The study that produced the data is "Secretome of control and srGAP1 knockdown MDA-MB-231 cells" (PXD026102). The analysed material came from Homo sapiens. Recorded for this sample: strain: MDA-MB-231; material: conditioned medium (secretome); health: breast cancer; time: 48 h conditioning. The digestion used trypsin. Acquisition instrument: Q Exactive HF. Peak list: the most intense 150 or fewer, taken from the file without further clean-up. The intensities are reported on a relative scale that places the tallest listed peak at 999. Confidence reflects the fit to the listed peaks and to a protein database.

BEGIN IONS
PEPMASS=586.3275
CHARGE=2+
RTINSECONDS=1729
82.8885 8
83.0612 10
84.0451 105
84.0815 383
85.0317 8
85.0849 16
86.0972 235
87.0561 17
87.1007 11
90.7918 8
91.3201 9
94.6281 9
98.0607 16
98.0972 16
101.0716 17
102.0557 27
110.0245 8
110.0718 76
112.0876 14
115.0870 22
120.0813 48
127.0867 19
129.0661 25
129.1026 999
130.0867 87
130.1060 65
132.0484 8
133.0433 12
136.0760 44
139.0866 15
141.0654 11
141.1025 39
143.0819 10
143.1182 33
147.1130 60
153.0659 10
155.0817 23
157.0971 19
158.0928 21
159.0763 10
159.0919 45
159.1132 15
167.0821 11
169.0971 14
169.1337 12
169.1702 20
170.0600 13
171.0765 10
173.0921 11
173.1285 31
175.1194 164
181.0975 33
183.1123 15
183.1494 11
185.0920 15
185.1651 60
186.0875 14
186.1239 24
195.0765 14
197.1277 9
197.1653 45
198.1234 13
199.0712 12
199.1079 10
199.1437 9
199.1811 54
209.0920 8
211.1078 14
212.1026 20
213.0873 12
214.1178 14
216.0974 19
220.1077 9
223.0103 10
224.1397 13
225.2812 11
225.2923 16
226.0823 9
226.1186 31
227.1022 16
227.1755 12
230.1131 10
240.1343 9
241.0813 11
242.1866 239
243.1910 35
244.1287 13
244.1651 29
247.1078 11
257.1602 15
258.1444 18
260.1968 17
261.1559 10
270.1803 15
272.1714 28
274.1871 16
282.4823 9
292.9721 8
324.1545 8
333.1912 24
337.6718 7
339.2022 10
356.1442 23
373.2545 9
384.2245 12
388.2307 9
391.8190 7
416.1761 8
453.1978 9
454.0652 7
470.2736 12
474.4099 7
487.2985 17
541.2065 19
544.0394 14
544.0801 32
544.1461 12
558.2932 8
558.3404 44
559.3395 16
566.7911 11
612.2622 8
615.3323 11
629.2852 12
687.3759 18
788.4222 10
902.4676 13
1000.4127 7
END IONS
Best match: (+57.02)-VLNTEANVVR
ID confidence: leaning
Fragment assignments: 175.1194 y1 +R | 274.1871 y2 +V | 373.2545 y3 +V | 487.2985 y4 +N | 558.3404 y5 +A | 687.3759 y6 +E | 788.4222 y7 +T | 902.4676 y8 +N | 157.0971 b1 +(+57.02)-V | 270.1803 b2 +L | 384.2245 b3 +N | 158.0928 y1-NH3 | 257.1602 y2-NH3 | 470.2736 y4-NH3 | 129.1026 a1 | 242.1866 a2 | 186.0875 int(AN) | 186.1239 int(NV-CO) | 199.1437 int(VV) | 214.1178 int(NV) | 216.0974 int(NT) | 416.1761 int(NTEA) | 84.0451 imm E-H2O | 86.0972 imm L/I | 87.0561 imm N | 102.0557 imm E | 112.0876 imm R-NH3 | 87.1007 imm L/I iso1 | 130.1060 a1 iso1 | 243.1910 a2 iso1 | 559.3395 y5 iso1